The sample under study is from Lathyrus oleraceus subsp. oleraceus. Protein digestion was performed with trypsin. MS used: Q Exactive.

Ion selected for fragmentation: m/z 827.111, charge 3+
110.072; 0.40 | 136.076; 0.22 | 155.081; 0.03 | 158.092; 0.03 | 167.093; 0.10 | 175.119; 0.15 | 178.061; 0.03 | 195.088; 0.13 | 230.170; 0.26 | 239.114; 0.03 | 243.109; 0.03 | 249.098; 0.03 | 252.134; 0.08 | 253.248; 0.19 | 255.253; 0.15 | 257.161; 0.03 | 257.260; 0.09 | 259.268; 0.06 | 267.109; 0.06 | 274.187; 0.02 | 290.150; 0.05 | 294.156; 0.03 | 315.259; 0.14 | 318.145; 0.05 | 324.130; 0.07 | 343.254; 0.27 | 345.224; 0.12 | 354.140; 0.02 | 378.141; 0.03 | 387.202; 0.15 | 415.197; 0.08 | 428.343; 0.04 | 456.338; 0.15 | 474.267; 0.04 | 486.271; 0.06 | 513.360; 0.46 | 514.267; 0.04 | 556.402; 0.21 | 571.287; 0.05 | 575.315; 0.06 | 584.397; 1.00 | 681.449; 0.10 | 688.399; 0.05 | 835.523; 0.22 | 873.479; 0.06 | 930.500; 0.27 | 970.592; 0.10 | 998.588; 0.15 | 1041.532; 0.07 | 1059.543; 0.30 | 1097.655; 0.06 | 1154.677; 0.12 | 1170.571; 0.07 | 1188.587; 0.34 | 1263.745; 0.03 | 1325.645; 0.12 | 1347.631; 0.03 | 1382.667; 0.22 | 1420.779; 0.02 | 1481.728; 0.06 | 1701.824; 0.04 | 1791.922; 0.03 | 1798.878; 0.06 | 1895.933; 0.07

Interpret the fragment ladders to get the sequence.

The precursor is at m/z 827.111, its charge is 3+, and its neutral mass is 2478.311 Da.

y ions: C-terminus first, starting mass water plus a proton (19.018):
y1 175.119: +156.101 = R
y2 274.187: +99.068 = V
y3 345.224: +71.037 = A
y4 474.267: +129.043 = E
y5 575.315: +101.048 = T
y6 688.399: +113.084 = L/I
y8 873.479: +185.080 = a gap that could be A + N, or G + Q
y9 930.500: +57.021 = G
y10 1059.543: +129.043 = E
y11 1188.587: +129.044 = E
y12 1325.645: +137.058 = H
y13 1382.667: +57.022 = G
y14 1481.728: +99.061 = V
y16 1701.824: +220.096 = a gap that could be G + Y
y17 1798.878: +97.054 = P
y18 1895.933: +97.055 = P
From the last y ion to the intact peptide (MH+): 583.39 = a gap of unknown composition

b ladder (N-terminus first), start = proton (1.007):
b1 343.254: +342.247 = L/I with the terminal +229.16
b2 456.338: +113.084 = L/I
b3 513.360: +57.022 = G
b4 584.397: +71.037 = A
b5 681.449: +97.052 = P
b7 835.523: +154.074 = a gap that could be G + P
b8 998.588: +163.065 = Y
b9 1097.655: +99.067 = V
b10 1154.677: +57.022 = G
b12 1420.779: +266.102 = a gap that could be E + H
b? 1791.922: +371.143 = a gap of unknown composition

Across the two ladders, b 835.523 to the complement of y 1701.824: 57.02 = G

Together the steps give (tmt)-LLGAPPGYVGHEEG[185.080]LTEAVR, with each open stretch written as its mass. I and L are not distinguished.

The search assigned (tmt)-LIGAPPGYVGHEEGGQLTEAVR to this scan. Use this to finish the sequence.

185.080 Da is GQ, whose residues add up to 185.080.
The peptide's calculated mass is 2478.307 Da.

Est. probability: 99%
Fragment annotation: immonium H (110.072); immonium Y (136.076); internal PG (155.081); y1-NH3 (158.092); internal GH-CO (167.093); y1 (175.119); internal GH (195.088); intact tag (230.170); internal HE-CO (239.114); internal GGQ (243.109); internal HE-H2O (249.098); internal PPG (252.134); y2-NH3 (257.161); internal HE (267.109); y2 (274.187); internal VGH (294.156); a1 (315.259); internal PGY (318.145); internal GHE (324.130); b1 (343.254); y3 (345.224); internal PPGY (415.197); a2 (428.343); b2 (456.338); y4 (474.267); b3 (513.360); internal PPGYV (514.267); a4 (556.402); internal PPGYVG (571.287); y5 (575.315); b4 (584.397); b5 (681.449); y6 (688.399); b7 (835.523); y8 (873.479); y9 (930.500); a8 (970.592); b8 (998.588); y10-H2O (1041.532); y10 (1059.543); b9 (1097.655); b10 (1154.677); y11-H2O (1170.571); y11 (1188.587); y12 (1325.645); y13 (1382.667); b12 (1420.779); y14 (1481.728); y16 (1701.824); b16 (1791.922); y17 (1798.878); y18 (1895.933)